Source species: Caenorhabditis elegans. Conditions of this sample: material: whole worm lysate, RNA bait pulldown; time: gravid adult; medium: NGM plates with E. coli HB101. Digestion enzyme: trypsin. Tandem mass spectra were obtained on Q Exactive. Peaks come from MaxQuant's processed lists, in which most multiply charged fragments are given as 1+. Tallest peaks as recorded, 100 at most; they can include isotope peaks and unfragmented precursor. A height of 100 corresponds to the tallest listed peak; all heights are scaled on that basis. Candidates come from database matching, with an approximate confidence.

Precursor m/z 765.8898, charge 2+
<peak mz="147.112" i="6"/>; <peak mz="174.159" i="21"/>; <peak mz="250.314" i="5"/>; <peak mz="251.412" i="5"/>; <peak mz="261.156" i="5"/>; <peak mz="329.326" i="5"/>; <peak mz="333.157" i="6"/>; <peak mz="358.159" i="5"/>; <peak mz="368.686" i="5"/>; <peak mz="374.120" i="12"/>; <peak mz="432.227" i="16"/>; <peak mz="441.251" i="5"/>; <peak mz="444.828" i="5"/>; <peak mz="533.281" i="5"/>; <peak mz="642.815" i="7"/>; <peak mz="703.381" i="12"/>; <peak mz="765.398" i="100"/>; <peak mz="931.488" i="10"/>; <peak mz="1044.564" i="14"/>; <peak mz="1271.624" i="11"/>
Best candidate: EDEIIEVGITPGMK (99%)
Molecular formula: C66H111N15O24S
Calculated mass: 1529.7647 Da
Error: +0.2 ppm
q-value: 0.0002
Observed mass: 1529.765 Da
Residues the ladder does not order: E1-E3, E6-V7, G8-I9, P11-M13
Labelled peaks:
y1: 147.112
internal DEI: 358.159
b3: 374.120
y4: 432.227
y5: 533.281
y7: 703.381
y9: 931.488
y10: 1044.564